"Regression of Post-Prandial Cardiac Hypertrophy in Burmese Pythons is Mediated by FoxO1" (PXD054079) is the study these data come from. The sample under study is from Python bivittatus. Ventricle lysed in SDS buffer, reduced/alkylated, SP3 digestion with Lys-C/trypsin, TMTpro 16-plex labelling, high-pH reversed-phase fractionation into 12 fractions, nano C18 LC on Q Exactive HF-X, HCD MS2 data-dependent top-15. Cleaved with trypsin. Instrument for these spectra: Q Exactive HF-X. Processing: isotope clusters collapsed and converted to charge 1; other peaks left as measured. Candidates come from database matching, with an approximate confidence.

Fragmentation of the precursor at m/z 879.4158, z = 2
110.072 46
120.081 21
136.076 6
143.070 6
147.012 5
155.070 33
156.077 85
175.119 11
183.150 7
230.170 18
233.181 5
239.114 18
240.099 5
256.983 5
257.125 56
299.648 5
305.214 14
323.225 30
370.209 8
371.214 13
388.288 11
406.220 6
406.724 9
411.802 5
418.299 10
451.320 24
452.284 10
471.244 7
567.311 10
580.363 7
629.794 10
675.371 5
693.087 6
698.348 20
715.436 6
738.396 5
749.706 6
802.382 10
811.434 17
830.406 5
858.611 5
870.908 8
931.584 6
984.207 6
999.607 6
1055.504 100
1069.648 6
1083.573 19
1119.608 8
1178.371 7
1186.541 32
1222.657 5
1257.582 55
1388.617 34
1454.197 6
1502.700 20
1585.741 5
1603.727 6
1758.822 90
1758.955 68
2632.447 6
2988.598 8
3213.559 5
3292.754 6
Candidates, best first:
1. (+304.21)-FDMIEDMAMLTH (prob. 99%)
Molecular formula: C70[13C]7H121N15[15N]2O23S3 | Theoretical neutral mass: 1756.8159 Da | Matched intensity: 48% | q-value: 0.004 | Measured neutral mass: 1756.817 Da | Cleavage: one end was not made by the enzyme
Ions assigned:
* 110.072 = Imm-H
* 120.081 = Imm-F
* 156.077 = y_1+
* 239.114 = y_2-H2O+
* 257.125 = y_2+
* 305.214 = cleaved tag
* 370.209 = y_3+
* 452.284 = b_1+
* 567.311 = b_2+
* 698.348 = b_3+
* 811.434 = b_4+
* 870.908 = parent-NH3++
* 1055.504 = b_6+
* 1186.541 = b_7+
* 1257.582 = b_8+
* 1388.617 = b_9+